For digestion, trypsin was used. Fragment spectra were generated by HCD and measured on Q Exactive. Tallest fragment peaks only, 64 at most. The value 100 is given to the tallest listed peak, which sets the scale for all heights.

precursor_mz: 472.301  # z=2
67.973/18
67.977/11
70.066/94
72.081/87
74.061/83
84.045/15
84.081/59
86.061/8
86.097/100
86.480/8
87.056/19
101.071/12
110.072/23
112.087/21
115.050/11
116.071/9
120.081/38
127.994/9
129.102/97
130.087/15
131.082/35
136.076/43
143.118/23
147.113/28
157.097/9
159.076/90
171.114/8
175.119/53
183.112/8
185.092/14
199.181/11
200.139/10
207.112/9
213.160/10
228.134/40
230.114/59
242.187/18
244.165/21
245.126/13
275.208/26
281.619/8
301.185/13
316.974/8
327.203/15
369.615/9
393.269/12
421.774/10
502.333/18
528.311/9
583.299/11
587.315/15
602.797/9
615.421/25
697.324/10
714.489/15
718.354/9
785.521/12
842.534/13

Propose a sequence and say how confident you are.
TGAVINIKK, confident, 99%

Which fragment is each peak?
86.097	Imm-L/I
129.102	y1-H2O+
159.076	b2+
72.081	Imm-V
74.061	a1+
230.114	b3+
84.081	Imm-K-NH3
228.134	internal IN
131.082	a2+
147.113	y1+
275.208	y2+
615.421	y5+
143.118	internal AV-CO
87.056	Imm-N
242.187	internal IK
502.333	y4+
130.087	y1-NH3+
714.489	y6+
327.203	internal VIN
842.534	y8+
393.269	y7++
785.521	y7+
421.774	y8++
200.139	internal IN-CO
213.160	internal VI
171.114	internal AV

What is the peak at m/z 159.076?
m/z 159.076, ion b2+, the first 2 residues (TG), charge 1+.

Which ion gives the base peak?
The ion at m/z 86.097 is Imm-L/I, corresponding to the immonium ion of leucine or isoleucine.